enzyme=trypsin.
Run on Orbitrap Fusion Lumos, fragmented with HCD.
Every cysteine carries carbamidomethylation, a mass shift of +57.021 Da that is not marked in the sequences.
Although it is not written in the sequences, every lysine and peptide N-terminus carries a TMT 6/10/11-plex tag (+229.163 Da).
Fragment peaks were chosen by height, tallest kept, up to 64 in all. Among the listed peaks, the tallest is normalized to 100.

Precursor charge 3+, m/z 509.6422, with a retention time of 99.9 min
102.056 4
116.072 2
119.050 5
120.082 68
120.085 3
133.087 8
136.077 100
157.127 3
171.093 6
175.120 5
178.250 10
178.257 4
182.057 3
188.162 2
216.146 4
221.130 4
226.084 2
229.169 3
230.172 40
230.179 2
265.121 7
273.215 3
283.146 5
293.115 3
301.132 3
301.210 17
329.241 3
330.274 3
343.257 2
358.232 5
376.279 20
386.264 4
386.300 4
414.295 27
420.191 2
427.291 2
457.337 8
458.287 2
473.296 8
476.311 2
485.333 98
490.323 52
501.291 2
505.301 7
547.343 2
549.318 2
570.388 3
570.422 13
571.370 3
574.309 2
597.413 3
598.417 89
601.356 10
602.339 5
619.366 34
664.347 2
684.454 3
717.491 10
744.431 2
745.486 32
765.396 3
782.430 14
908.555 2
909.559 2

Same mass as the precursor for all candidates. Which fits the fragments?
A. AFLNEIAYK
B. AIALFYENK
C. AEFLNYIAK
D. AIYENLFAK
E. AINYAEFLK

The peptide is AIALFYENK (B). Matching b and y ions: 2 for A, 10 for B, 2 for C, 3 for D and 3 for E.

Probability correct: 0.99
Assigned peaks: imm(Y) = 136.08, b3 = 485.33, b4 = 598.42, imm(F) = 120.08, y2 = 490.32, intact tag = 230.17, y3 = 619.37, b5 = 745.49, b2 = 414.30, y1 = 376.28, b1 = 301.21, y4 = 782.43, a4 = 570.42, a5 = 717.49, y3-H2O = 601.36, y2-NH3 = 473.30, a3 = 457.34, internal-YE-CO = 265.12, y3-NH3 = 602.34, imm(E) = 102.06, a2 = 386.30, internal-YE = 293.12, a1 = 273.22, b6 = 908.56